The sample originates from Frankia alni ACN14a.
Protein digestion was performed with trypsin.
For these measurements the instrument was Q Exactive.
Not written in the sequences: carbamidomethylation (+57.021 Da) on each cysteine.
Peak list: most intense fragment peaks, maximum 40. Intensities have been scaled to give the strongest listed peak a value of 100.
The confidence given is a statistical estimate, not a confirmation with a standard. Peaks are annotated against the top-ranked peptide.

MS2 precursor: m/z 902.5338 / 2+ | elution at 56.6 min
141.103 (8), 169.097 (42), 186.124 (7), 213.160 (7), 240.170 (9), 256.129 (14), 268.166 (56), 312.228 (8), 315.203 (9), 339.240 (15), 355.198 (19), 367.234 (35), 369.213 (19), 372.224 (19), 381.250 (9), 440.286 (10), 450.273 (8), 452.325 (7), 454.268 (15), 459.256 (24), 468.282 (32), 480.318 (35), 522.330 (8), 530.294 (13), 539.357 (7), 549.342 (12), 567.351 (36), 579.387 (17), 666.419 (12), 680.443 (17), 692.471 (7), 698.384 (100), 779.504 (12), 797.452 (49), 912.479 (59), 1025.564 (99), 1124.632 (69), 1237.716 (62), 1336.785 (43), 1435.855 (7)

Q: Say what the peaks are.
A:
int. PA-CO	141.103
int. PA	169.097
int. VL	213.160
int. SPA	256.129
int. PAV	268.166
int. VVL	312.228
y3	315.203
y4-NH3	355.198
int. PAVV	367.234
b4	369.213
y4	372.224
a5	440.286
b5-H2O	450.273
y5	459.256
b5	468.282
int. PAVVL	480.318
y6	530.294
a6	539.357
b6-H2O	549.342
b6	567.351
int. PAVVLV	579.387
y8	698.384
b8	779.504
y9	797.452
y10	912.479
y11	1025.564
y12	1124.632
y13	1237.716
y14	1336.785
y15	1435.855

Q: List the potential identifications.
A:
* LSPAVVLVIDVPAASGPAK - almost certain, 99%

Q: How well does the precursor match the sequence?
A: Error +1.4 ppm vs. calculated m/z 902.5326.

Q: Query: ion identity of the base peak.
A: m/z 698.384: y8, the last 8 residues (PAASGPAK), charge 1+.